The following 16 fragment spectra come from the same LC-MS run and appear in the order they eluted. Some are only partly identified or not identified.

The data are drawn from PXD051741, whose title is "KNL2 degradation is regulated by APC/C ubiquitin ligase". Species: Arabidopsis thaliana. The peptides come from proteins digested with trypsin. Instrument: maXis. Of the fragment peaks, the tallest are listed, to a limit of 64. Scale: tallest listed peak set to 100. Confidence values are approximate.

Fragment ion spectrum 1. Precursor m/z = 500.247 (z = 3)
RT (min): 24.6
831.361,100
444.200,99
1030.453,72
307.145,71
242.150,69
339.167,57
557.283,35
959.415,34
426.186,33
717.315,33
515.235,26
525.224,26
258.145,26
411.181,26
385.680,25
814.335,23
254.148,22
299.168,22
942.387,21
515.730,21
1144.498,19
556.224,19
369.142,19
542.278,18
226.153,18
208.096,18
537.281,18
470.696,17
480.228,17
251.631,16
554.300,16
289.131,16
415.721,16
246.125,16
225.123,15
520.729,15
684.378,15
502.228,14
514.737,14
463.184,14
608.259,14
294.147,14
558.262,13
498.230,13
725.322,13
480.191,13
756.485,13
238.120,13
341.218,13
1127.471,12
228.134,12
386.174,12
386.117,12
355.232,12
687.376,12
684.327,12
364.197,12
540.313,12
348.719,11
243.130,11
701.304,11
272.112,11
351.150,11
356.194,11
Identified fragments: 307.145 y2 +C(cam)K | 444.200 y3 +H | 557.283 y4 +L | 717.315 y5 +C(cam) | 831.361 y6 +N | 959.415 y7 +Q | 1030.453 y8 +A | 515.730 y8++ | 1144.498 y9 +N | 242.150 b2 +LQ | 355.232 b3 +I | 540.313 b5 +NA | 289.131 y2-H2O | 814.335 y6-NH3 | 942.387 y7-NH3 | 1127.471 y9-NH3 | 225.123 b2-NH3 | 228.134 int IN | 299.168 int INA | 356.194 int QIN | 411.181 int C(cam)LH | 525.224 int NC(cam)LH
ID: LQINAQNC(cam)LHC(cam)K
Estimated confidence: very strong
Monoisotopic mass: 1497.7181 Da | Cleavages seen: 9 of 11

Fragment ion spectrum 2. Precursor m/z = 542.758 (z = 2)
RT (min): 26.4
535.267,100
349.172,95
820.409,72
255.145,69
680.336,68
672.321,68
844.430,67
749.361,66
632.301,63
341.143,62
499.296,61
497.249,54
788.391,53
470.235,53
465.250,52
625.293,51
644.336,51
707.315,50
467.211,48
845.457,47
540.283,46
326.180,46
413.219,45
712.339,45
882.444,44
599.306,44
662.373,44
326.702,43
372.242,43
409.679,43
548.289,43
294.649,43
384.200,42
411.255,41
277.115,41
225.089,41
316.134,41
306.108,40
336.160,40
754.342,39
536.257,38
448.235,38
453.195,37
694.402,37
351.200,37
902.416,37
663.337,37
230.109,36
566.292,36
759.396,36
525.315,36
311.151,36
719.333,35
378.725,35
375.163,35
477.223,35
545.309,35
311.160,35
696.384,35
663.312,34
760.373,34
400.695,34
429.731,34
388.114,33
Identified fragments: 351.200 y3 +FGK | 465.250 y4 +N | 566.292 y5 +T | 680.336 y6 +N | 306.108 b3 +M(ox)GT | 548.289 y5-H2O | 663.312 y6-NH3
ID: M(ox)GTVNTNFGK
Estimated confidence: strong
Monoisotopic mass: 1083.5019 Da | Cleavages seen: 5 of 9

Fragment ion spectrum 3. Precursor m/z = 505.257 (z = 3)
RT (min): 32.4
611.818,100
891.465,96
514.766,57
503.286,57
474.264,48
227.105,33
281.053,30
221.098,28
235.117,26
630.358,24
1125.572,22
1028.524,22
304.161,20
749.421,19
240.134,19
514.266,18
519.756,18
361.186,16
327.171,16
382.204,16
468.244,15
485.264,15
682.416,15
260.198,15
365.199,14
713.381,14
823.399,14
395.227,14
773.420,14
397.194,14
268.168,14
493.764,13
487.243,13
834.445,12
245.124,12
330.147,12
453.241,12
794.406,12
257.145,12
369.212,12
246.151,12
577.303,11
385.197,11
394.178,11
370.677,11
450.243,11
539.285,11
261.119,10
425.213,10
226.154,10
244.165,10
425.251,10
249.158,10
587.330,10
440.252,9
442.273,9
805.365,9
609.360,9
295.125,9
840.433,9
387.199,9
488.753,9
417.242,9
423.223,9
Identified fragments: 304.161 y2 +ER | 417.242 y3 +L | 474.264 y4 +G | 630.358 y6 +GV | 834.445 y8 +GF | 891.465 y9 +G | 1028.524 y10 +H | 514.766 y10++ | 1125.572 y11 +P | 611.818 y12++ +P | 361.186 int GFGV
ID: YGAPPHGGFGVGLER
Estimated confidence: very strong
Monoisotopic mass: 1512.7474 Da | Cleavages seen: 9 of 14

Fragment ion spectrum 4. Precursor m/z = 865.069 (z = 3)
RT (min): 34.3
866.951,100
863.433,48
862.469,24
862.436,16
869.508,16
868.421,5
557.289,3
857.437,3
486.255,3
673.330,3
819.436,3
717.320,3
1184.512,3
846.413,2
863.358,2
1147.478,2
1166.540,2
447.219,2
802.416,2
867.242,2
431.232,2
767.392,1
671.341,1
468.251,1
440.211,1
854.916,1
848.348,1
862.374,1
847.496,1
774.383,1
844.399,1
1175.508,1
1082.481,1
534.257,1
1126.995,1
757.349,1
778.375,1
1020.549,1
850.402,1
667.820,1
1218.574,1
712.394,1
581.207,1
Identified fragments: 431.232 y3 +QQR | 673.330 y5 +NQ | 1126.995 y19++ | 1166.540 b10 | 667.820 b12++ +PA | 1175.508 y20-NH3++
ID: LLNSSTYHYSPAIDDDQNQQQR
Estimated confidence: weak

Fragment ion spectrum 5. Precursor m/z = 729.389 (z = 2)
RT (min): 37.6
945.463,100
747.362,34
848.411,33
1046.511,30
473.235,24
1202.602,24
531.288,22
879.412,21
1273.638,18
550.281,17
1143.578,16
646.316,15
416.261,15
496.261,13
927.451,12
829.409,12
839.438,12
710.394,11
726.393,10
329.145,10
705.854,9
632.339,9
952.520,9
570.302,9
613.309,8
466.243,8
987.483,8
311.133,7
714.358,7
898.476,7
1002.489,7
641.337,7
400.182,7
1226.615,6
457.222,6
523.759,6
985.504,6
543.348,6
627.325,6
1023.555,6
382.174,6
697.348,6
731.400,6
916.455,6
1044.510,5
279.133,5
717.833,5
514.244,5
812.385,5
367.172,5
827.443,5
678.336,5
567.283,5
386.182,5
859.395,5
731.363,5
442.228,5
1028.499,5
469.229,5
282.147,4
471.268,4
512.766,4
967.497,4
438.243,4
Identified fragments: 496.261 y4 | 710.394 y6 +TI | 839.438 y7 +E | 952.520 y8 +L | 1023.555 y9 +A
ID: FSSLALETIPSHR
Estimated confidence: strong
Monoisotopic mass: 1456.7674 Da | Cleavages seen: 5 of 12
Further peaks fit a co-eluting peptide: ASSTALFTHAGVTPTTDDQIR [z=3] - 416.261 y3 | 531.288 y4 | 646.316 y5 | 747.362 y6 | 848.411 y7 | 916.455 b9 | 945.463 y8 | 987.483 b10 | 1044.510 b11 | 1046.511 y9 | 1143.578 b12 | 1202.602 y11 | 1273.638 y12

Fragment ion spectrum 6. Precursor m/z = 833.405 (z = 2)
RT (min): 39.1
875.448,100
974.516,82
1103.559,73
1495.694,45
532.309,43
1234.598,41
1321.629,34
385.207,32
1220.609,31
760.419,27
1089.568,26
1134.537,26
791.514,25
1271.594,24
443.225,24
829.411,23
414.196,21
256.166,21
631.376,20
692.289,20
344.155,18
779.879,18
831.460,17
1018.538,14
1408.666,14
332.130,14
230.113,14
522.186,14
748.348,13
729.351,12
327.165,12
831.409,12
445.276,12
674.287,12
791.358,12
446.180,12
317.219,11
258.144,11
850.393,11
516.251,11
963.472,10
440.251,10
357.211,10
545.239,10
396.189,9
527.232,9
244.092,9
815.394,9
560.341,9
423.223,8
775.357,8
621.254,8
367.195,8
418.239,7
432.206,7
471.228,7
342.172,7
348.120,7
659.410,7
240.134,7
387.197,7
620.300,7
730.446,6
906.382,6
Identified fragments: 317.219 y3 +GLK | 445.276 y4 +Q | 532.309 y5 +S | 631.376 y6 +V | 760.419 y7 +E | 875.448 y8 +D | 974.516 y9 +V | 1103.559 y10 +E | 1234.598 y11 +M | 1321.629 y12 +S | 1408.666 y13 +S | 1495.694 y14 +S | 748.348 y14++ | 258.144 b3 +AVS | 432.206 b5 +SS | 692.289 b7 +ME | 791.358 b8 +V | 906.382 b9 +D | 240.134 b3-H2O | 327.165 b4-H2O | 414.196 b5-H2O | 545.239 b6-H2O | 674.287 b7-H2O | 348.120 int SME
ID: AVSSSMEVDEVSQGLK
Estimated confidence: very strong
Monoisotopic mass: 1664.7927 Da | Cleavages seen: 12 of 15

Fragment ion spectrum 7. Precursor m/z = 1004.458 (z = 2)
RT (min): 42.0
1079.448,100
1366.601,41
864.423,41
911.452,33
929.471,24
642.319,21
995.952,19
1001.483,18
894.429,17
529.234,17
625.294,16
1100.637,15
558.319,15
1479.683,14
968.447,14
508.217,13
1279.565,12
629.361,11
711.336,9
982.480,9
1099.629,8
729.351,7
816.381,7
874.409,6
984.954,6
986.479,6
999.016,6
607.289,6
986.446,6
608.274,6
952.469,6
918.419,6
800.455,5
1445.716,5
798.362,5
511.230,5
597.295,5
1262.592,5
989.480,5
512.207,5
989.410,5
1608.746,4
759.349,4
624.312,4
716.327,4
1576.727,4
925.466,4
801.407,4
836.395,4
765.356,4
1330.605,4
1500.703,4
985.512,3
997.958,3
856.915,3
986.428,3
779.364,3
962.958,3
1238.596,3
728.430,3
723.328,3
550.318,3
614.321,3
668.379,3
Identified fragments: 508.217 y4 | 607.289 y5 +V | 1079.448 y9 | 1279.565 y11 +SL | 1366.601 y12 +S | 1479.683 y13 +I | 918.419 y16++ +NNQ | 529.234 b5 | 642.319 b6 +I | 729.351 b7 +S | 816.381 b8 +S | 929.471 b9 +L | 1500.703 b14 | 511.230 b5-H2O | 512.207 b5-NH3 | 624.312 b6-H2O | 625.294 b6-NH3 | 711.336 b7-H2O | 798.362 b8-H2O | 911.452 b9-H2O | 614.321 a6 | 995.952 precursor-NH3++
ID: ATNNQISSLPEDMVNC(cam)SK
Estimated confidence: strong
Monoisotopic mass: 2006.9037 Da | Cleavages seen: 8 of 17

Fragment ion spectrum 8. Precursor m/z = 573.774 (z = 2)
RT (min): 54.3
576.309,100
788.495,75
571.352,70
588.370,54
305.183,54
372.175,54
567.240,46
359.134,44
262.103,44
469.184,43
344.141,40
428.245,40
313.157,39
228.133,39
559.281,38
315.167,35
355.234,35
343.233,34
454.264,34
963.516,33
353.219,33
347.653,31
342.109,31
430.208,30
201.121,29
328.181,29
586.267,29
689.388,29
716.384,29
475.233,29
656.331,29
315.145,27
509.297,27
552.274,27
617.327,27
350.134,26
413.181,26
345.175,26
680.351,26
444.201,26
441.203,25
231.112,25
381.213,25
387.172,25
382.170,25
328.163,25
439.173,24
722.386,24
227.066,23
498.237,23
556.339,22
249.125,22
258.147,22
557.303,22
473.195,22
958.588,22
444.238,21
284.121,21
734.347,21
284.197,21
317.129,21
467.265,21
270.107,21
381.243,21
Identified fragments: 262.103 y2 +DQ | 228.133 b2 +VQ | 586.267 b5 +WGD | 444.201 y4-H2O
ID: VQWGDVSIDQ
Estimated confidence: strong
Monoisotopic mass: 1145.5353 Da | Cleavages seen: 3 of 9

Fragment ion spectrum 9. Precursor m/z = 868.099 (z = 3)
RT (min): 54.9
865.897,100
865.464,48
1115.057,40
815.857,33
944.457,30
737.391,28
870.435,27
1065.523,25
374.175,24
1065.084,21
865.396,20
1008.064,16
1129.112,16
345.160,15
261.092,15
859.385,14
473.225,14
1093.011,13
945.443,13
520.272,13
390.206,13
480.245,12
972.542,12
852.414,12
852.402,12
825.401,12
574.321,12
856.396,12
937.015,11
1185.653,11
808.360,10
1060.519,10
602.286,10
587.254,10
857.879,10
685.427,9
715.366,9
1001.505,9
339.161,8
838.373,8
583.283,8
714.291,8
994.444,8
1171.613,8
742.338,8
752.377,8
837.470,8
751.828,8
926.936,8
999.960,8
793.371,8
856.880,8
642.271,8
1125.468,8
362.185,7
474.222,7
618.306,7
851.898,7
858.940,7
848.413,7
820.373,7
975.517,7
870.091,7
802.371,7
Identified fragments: 520.272 y4 | 1060.519 y9 | 852.414 y14++ | 944.457 y16++ +PS | 1065.523 y18++ +EL | 1115.057 y19++ +V | 1171.613 y20++ +I | 261.092 b2 +ME | 374.175 b3 +I | 602.286 b5 +VE | 715.366 b6 +L
ID: MEIVELPSHPYFVGAQFHPEFK
Estimated confidence: strong
Monoisotopic mass: 2601.2726 Da | Cleavages seen: 8 of 21

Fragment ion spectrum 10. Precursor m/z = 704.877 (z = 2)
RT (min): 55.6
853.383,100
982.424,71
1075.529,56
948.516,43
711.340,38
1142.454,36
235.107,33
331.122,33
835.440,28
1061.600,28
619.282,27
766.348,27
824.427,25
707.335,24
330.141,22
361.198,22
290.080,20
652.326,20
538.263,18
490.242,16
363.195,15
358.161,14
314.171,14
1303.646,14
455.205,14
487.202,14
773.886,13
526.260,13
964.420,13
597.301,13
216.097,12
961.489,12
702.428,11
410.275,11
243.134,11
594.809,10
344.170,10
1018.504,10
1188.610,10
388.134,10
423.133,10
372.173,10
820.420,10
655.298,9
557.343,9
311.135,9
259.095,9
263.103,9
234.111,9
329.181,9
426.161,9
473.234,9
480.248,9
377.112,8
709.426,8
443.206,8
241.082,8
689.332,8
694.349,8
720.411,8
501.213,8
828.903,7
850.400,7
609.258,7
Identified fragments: 234.111 y2 +TN | 410.275 b4 | 557.343 b5 +F | 720.411 b6 +Y | 835.440 b7 +D | 948.516 b8 +I | 1061.600 b9 +L | 216.097 y2-H2O | 330.141 y3-H2O | 331.122 y3-NH3
ID: KPAIFYDILNTN
Estimated confidence: very strong
Monoisotopic mass: 1407.7398 Da | Cleavages seen: 7 of 11

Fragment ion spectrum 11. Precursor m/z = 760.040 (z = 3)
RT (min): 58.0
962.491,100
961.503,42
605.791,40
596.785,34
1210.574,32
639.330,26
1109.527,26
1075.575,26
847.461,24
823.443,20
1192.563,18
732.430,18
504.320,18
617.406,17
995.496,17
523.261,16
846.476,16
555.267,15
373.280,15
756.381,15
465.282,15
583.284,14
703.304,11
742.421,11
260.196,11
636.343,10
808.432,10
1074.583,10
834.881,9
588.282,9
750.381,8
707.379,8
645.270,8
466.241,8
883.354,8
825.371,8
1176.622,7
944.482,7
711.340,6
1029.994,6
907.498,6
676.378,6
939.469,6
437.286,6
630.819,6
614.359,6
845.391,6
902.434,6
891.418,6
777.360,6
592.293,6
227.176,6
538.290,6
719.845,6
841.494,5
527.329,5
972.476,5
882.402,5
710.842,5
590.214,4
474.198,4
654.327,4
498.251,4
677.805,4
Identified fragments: 466.241 y4 | 523.261 y5 +G | 636.343 y6 +L | 707.379 y7 +A | 808.432 y8 +T | 907.498 y9 +V | 961.503 y10-NH3
ID: GNAVANNQDELSSAVTALGGFSR
Estimated confidence: strong
Monoisotopic mass: 2277.0986 Da | Cleavages seen: 6 of 22

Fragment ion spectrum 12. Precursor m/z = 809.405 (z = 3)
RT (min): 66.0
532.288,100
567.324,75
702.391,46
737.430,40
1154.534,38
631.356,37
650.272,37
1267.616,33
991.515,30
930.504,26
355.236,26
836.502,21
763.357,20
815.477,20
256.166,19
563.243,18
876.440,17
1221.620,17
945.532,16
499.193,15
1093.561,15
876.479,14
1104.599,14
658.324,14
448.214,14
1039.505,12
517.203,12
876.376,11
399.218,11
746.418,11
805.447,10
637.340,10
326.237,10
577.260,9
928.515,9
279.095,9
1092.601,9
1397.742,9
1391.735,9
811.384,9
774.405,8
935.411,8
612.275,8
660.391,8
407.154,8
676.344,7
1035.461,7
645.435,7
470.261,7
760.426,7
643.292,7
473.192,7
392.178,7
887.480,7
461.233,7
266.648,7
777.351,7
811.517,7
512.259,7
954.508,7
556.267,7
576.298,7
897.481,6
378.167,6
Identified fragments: 532.288 y4 | 266.648 y4++ | 631.356 y5 +V | 702.391 y6 +A | 815.477 y7 +L | 930.504 y8 +D | 1093.561 y9 +Y | 1221.620 y11 +GA | 1391.735 y13 +GL | 279.095 b2 +DY | 378.167 b3 +V | 1035.461 b9 | 392.178 int YDL | 407.154 int GAYD
ID: DYVNSNQTIGLGAYDLAVPYPR
Estimated confidence: strong
Monoisotopic mass: 2425.1914 Da | Cleavages seen: 10 of 21

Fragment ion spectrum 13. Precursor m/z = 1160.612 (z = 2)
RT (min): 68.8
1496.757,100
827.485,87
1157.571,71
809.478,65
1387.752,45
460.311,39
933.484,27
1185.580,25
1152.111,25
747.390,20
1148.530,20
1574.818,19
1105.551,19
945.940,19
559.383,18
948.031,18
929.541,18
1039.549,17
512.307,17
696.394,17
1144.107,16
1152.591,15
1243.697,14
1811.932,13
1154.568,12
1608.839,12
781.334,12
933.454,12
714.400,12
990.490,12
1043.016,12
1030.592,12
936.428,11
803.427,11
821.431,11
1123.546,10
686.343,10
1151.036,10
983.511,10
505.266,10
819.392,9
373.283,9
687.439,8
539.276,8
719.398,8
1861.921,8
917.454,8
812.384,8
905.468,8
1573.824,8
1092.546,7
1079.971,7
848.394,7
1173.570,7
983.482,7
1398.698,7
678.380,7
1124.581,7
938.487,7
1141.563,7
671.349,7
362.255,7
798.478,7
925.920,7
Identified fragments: 373.283 y3 +ILK | 460.311 y4 +S | 559.383 y5 +V | 687.439 y7 +GA | 929.541 y9 +NQ | 1030.592 y10 +T | 1243.697 y12 +NV | 1387.752 y14 +GS | 1573.824 y15 +W | 1039.549 y19++ | 747.390 b6 | 933.484 b7 +W | 990.490 b8 +G | 798.478 y8-NH3 | 1173.570 b10-H2O | 719.398 a6 | 1152.111 precursor-NH3++ | 505.266 int YLDI
ID: LEYLDIWGSNVTNQGAVSILK
Estimated confidence: very strong
Monoisotopic mass: 2319.2111 Da | Cleavages seen: 11 of 20

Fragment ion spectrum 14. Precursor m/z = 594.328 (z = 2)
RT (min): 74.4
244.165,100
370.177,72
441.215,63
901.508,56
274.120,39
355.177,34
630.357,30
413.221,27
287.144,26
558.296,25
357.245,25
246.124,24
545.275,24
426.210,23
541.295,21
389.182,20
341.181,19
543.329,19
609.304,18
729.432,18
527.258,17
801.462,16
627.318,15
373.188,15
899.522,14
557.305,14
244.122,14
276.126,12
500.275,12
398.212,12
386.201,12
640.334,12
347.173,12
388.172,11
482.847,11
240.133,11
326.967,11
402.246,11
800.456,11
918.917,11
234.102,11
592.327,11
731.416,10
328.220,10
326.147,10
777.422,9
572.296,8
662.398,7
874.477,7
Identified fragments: 244.165 y2 +PK | 357.245 y3 +I | 543.329 y4 +W | 630.357 y5 +S | 729.432 y6 +V | 800.456 y7 +A | 901.508 y8 +T | 287.144 b2 +(ac)-MI | 558.296 b5 +TAV | 370.177 b3-H2O | 441.215 b4-H2O | 627.318 b6-H2O | 246.124 int SW-CO | 274.120 int SW | 355.177 int VSW-H2O | 373.188 int VSW
ID: (ac)-MITAVSWIPK
Estimated confidence: very strong
Monoisotopic mass: 1186.6420 Da | Cleavages seen: 7 of 9

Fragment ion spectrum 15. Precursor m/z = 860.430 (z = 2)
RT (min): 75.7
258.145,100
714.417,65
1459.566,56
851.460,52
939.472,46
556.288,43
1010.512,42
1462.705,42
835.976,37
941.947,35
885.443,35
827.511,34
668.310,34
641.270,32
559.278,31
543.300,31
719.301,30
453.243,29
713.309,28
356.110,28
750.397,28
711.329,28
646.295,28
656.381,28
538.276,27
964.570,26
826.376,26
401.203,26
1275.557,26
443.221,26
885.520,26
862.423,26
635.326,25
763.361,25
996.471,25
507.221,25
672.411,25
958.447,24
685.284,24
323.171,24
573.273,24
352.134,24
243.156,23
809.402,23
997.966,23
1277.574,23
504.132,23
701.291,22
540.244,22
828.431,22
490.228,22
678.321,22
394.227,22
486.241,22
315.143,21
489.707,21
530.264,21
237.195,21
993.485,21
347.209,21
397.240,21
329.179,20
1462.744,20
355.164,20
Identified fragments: 1462.705 y12 | 258.145 b3 +ASV
ID: ASVYIPVQNSEEEVR
Estimated confidence: weak

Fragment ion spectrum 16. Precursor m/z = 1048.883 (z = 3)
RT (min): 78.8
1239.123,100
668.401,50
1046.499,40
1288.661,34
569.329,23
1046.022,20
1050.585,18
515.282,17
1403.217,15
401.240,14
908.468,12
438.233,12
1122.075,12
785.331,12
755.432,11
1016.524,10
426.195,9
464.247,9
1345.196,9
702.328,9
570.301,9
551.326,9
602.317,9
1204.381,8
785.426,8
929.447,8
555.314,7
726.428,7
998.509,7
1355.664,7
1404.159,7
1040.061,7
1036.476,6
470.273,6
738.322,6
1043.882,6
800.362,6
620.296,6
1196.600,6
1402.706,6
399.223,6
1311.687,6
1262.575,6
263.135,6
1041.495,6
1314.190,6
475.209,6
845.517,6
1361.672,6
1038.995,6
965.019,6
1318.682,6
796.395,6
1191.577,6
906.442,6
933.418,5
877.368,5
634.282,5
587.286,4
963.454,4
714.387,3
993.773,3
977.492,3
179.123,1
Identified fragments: 908.468 y17++ | 965.019 y18++ +I | 1122.075 y21++ +DQA | 1239.123 y23++ +SF | 1288.661 y24++ +V | 1345.196 y25++ +L | 1402.706 y26++ +D | 569.329 b6 | 668.401 b7 +V | 755.432 b8 +S | 399.223 y4-NH3 | 438.233 b5-H2O | 551.326 b6-H2O | 1311.687 b13-H2O | 1403.217 y26++ 13C
ID: ALGVDLVSFDQAISTADFVSLHMPLTPATK
Estimated confidence: strong
Monoisotopic mass: 3143.6213 Da | Cleavages seen: 8 of 29